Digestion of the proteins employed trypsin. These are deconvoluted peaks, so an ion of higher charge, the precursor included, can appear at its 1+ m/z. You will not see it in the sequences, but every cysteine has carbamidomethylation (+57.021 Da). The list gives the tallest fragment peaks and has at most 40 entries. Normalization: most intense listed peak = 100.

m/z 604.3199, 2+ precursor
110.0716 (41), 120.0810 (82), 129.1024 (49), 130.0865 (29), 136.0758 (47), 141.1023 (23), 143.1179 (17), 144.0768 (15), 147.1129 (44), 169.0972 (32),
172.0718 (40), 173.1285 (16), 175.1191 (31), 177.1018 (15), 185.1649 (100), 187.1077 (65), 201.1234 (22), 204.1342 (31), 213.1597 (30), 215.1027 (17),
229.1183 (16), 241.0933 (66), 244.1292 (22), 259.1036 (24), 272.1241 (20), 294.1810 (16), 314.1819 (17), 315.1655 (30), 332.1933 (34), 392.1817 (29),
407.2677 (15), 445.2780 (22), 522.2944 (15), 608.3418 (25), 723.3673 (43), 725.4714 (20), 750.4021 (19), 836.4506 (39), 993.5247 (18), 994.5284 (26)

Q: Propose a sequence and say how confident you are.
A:
- NGSLLDYLQGK | very strong

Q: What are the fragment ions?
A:
b3-H2O 241.0933
y2-NH3 187.1077
y1-H2O 129.1024
Y immonium 136.0758
y1 147.1129
y6 723.3673
b2 172.0718
y7 836.4506
y3 332.1933
y2 204.1342
y3-NH3 315.1655
y1-NH3 130.0865
internal-LDY 392.1817
y5 608.3418
b3 259.1036
y4 445.2780
internal-SL 201.1234
y3-H2O 314.1819
internal-LD 229.1183
internal-SL-CO 173.1285
a2 144.0768